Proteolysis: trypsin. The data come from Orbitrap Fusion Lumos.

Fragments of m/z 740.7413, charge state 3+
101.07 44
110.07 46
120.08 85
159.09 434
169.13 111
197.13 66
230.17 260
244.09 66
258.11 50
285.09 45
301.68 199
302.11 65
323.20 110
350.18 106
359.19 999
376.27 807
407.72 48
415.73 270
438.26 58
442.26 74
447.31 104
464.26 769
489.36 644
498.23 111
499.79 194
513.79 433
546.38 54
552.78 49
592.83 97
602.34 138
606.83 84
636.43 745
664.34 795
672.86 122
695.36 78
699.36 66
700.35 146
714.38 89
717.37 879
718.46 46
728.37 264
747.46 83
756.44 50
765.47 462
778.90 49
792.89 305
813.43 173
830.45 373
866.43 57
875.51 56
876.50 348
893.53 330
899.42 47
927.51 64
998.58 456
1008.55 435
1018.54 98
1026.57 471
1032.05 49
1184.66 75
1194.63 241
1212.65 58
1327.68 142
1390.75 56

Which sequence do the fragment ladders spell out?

A neutral mass of 2219.202 Da follows from the precursor at m/z 740.7413 with charge 3+.

y series from the C-terminal end, starting value H2O + H+ (19.018):
y1 376.27: +357.25 = K(+229.16)
y2 489.36: +113.09 = L/I
y3 636.43: +147.07 = F
y4 765.47: +129.04 = E
y5 893.53: +128.06 = Q
y6 1008.55: +115.02 = D
y7 1194.63: +186.08 = W
y9 1390.75: +196.12 = a gap, perhaps P + V
Between the last y ion and the whole peptide (MH+): 829.46 = residues left unassigned

b-ion ladder, read starting at the N-terminus, from a single proton (1.007):
b ion 602.34: +601.33 = a mass that would fit W + W, after taking off the terminal +229.16
b ion 717.37: +115.03 = D
b ion 830.45: +113.08 = L/I
b ion 927.51: +97.06 = P
b ion 1026.57: +99.06 = V
b ion 1212.65: +186.08 = W
b ion 1327.68: +115.03 = D

Putting the steps together: {601.33}DLPVWDQEFLK[TMT6plex]. This is not a full sequence. Each L may be isoleucine.

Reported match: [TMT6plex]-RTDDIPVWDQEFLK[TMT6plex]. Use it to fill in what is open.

The gap of 601.33 is [TMT6plex]-RTD, calculated 601.339.
Calculated mass 2219.199 Da; observed 2219.202 Da.

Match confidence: high, 99%
Peak identities: 101.07 -> immonium Q | 120.08 -> immonium F | 159.09 -> immonium W | 169.13 -> internal PV-CO | 197.13 -> internal PV | 230.17 -> intact tag | 244.09 -> internal DQ | 258.11 -> internal QE | 301.68 -> b3++ | 302.11 -> internal WD | 350.18 -> b4-H2O++ | 359.19 -> b4++ | 376.27 -> y1 | 415.73 -> b5++ | 438.26 -> y5-H2O++ | 464.26 -> b6++ | 489.36 -> y2 | 498.23 -> internal PVWD | 513.79 -> b7++ | 602.34 -> b3 | 606.83 -> b8++ | 636.43 -> y3 | 664.34 -> b9++ | 699.36 -> b4-H2O | 700.35 -> b4-NH3 | 717.37 -> b4 | 728.37 -> b10++ | 747.46 -> y4-H2O | 765.47 -> y4 | 792.89 -> b11++ | 813.43 -> b5-NH3 | 830.45 -> b5 | 866.43 -> b12++ | 875.51 -> y5-H2O | 876.50 -> y5-NH3 | 893.53 -> y5 | 927.51 -> b6 | 998.58 -> a7 | 1008.55 -> y6 | 1026.57 -> b7 | 1184.66 -> a8 | 1194.63 -> y7 | 1212.65 -> b8 | 1327.68 -> b9 | 1390.75 -> y9